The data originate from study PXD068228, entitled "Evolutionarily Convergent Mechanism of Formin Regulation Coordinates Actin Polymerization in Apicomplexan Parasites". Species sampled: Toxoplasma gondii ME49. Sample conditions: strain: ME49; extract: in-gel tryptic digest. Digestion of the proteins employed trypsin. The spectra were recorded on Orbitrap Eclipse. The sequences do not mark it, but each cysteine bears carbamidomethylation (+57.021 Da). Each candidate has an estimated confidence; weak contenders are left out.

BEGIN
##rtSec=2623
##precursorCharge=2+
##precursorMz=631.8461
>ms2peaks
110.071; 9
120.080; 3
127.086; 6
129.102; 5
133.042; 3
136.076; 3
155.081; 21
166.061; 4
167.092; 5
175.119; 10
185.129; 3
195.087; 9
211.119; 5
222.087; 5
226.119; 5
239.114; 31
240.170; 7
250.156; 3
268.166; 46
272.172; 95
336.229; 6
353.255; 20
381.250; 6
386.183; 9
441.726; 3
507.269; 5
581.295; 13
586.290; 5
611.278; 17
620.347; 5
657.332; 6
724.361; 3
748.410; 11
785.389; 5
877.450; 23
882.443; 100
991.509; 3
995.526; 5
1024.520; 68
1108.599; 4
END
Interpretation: GPLLPQAAQDPR (very strong, 99%)
Mods: none; Share of listed intensity explained: 60%; Bonds covered: 8 of 11; From protein: RNA pseudouridine synthase superfamily protein (TGME49_306660, S8EVM2); Taxon: Toxoplasma gondii; Residues whose order the peaks leave open: G1-P2, A8-D10
Annotation: {"127.086": "a2", "155.081": "b2", "175.119": "y1", "226.119": "int. PQ", "240.170": "a3", "250.156": "b3-18", "268.166": "b3", "272.172": "y2", "353.255": "a4", "381.250": "b4", "441.726": "y8(2+)", "586.290": "y5", "611.278": "int. PQAAQD", "657.332": "y6", "785.389": "y7", "882.443": "y8", "995.526": "y9"}